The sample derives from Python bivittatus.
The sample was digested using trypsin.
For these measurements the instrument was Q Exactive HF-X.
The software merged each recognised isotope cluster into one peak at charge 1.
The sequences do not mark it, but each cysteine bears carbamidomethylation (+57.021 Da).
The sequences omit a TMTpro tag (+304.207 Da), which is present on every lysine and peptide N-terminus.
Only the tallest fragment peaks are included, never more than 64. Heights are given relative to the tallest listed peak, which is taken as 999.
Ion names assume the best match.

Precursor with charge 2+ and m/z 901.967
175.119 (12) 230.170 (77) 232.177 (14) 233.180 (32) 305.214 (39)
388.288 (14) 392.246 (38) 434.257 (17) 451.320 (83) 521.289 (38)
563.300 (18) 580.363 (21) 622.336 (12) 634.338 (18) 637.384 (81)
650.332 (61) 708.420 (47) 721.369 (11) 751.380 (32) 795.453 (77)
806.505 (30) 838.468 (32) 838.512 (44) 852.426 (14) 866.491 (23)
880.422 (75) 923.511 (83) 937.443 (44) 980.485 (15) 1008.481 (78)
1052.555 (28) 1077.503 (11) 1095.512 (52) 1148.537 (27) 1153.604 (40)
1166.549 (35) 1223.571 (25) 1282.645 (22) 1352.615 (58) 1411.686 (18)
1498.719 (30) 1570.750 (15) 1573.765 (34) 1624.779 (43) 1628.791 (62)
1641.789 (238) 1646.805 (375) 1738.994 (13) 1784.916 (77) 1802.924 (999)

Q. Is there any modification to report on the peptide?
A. Nope.

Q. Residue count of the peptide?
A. 12 residues long.

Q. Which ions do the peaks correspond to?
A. 305.214 is whole tag, 392.246 is b1+, 451.320 is y1+, 521.289 is b2+, 580.363 is y2+, 622.336 is a3+, 637.384 is y3+, 650.332 is b3+, 708.420 is y4+, 751.380 is b4+, 795.453 is y5+, 852.426 is a5+, 866.491 is y6+, 880.422 is b5+, 923.511 is y7+, 937.443 is b6+, 980.485 is a7+, 1008.481 is b7+, 1052.555 is y8+, 1077.503 is b8-H2O+, 1095.512 is b8+, 1148.537 is b9-H2O+, 1153.604 is y9+, 1166.549 is b9+, 1223.571 is b10+, 1282.645 is y10+, 1352.615 is b11+, 1411.686 is y11+, 1802.924 is p+

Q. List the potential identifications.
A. SEETEGASAGEK (99%)